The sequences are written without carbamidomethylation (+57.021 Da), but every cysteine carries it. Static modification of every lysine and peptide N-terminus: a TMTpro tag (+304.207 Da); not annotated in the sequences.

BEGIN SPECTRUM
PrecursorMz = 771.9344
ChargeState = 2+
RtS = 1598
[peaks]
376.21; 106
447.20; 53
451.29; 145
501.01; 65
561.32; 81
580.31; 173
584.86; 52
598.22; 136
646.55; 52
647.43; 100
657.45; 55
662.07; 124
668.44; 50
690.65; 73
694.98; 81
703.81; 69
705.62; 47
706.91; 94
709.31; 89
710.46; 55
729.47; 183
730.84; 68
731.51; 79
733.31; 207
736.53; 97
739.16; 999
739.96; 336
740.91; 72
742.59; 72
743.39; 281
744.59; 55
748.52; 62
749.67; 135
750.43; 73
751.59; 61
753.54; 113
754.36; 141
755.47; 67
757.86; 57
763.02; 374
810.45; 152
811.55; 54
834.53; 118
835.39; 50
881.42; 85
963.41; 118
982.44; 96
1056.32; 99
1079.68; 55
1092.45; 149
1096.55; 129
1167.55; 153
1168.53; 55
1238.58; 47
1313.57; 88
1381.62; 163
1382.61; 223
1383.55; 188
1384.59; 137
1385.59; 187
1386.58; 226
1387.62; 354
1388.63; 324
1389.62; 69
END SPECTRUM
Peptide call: AANTATEEK
ID confidence: 0.99
Chemical formula: C53[13C]14H113N13[15N]4O23; Monoisotopic mass: 1541.8546 Da; Error: -0.2 ppm; Share of listed intensity explained: 28%; Bonds covered: 8 of 8; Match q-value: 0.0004; Taxon: Homo sapiens; Measured neutral mass: 1541.854 Da
Fragment matches: 376.21 -> b1; 447.20 -> b2; 451.29 -> y1; 561.32 -> b3; 580.31 -> y2; 709.31 -> y3; 733.31 -> b5; 763.02 -> parent-H2O 2+; 810.45 -> y4; 811.55 -> y4 isotope; 834.53 -> b6; 835.39 -> b6 isotope; 881.42 -> y5; 963.41 -> b7; 982.44 -> y6; 1092.45 -> b8; 1096.55 -> y7; 1167.55 -> y8; 1168.53 -> y8 isotope

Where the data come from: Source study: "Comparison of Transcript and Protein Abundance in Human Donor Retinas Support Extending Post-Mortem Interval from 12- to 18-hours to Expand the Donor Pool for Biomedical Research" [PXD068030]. Sample organism: Homo sapiens. Protease used: trypsin. The peptide ions were fragmented by CID; the mass spectrometer was Orbitrap Eclipse. Expect fragment mass errors of up to 0.5 m/z.